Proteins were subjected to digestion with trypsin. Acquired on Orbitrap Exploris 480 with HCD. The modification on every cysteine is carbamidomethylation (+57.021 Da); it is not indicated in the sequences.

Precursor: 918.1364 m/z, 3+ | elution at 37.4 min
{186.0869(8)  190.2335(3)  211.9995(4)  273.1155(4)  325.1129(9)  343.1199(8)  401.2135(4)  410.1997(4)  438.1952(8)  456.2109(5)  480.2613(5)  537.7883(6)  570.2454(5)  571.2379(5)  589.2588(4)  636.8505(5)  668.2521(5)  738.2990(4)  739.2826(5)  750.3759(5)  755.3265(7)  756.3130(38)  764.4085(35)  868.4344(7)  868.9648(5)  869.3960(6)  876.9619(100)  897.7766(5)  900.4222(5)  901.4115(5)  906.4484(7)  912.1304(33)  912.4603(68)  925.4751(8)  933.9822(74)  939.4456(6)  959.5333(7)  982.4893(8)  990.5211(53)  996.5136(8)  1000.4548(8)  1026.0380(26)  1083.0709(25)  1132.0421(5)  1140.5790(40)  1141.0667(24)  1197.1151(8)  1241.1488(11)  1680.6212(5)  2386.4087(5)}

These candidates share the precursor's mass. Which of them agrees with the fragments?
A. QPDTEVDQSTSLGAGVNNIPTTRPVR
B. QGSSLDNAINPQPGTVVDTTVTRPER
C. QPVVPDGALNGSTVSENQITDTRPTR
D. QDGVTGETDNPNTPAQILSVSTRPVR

The peptide is QGSSLDNAINPQPGTVVDTTVTRPER (B).

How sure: 0.99
Matched peaks: [(186.0869, "b2"), (273.1155, "b3"), (343.1199, "b4-NH3"), (401.2135, "y3"), (456.2109, "b5-NH3"), (480.2613, "y8++"), (537.7883, "y9++"), (570.2454, "b6-H2O"), (571.2379, "b6-NH3"), (636.8505, "y11++"), (755.3265, "b8-H2O"), (756.3130, "b8-NH3"), (764.4085, "y14++"), (869.3960, "b9-NH3"), (876.9619, "y16++"), (912.1304, "prec-H2O+++"), (912.4603, "prec-NH3+++"), (925.4751, "y17-NH3++"), (933.9822, "y17++"), (959.5333, "y8"), (990.5211, "y18++"), (1000.4548, "b10"), (1026.0380, "y19++"), (1083.0709, "y20++"), (1140.5790, "y21++"), (1197.1151, "y22++")]